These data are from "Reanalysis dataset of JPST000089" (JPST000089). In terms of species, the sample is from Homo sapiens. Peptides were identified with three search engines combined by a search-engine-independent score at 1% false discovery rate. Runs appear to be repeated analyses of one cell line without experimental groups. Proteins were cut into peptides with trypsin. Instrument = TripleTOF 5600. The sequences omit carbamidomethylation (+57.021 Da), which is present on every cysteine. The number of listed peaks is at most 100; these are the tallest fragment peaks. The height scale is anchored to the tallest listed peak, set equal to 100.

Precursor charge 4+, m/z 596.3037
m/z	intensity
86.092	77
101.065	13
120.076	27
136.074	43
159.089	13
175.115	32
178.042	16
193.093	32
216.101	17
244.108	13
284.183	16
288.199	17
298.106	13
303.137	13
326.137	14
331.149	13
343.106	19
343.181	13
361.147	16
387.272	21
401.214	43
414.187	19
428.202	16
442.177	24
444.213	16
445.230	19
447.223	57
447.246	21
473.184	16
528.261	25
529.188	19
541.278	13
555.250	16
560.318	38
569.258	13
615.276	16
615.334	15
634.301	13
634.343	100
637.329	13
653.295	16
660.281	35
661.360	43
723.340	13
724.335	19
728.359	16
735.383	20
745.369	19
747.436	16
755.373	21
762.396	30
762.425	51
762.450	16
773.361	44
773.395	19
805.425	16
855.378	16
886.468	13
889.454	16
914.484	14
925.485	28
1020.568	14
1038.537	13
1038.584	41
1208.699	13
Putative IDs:
1. LSEDSGALIQCAVLYTTISGQR (prob. 99%)
Molecular formula: C101H168N28O36S | Calculated monoisotopic mass: 2381.1897 Da | Share of listed intensity explained: 35% | From protein: Protein transport protein Sec24D (SEC24D, O94855) | Measured neutral mass: 2381.186 Da
Peak annotations: 136.074 immonium Y, 175.115 y1, 216.101 internal SGA, 331.149 internal CAV, 343.181 y3-NH3, 447.223 y4, 560.318 y5, 660.281 b7, 661.360 y6, 745.369 y7-NH3, 755.373 b8-H2O, 762.425 y7, 773.361 b8, 805.425 y14 2+, 886.468 b9, 925.485 y8, 1020.568 y9-H2O, 1038.537 y9, 1208.699 y11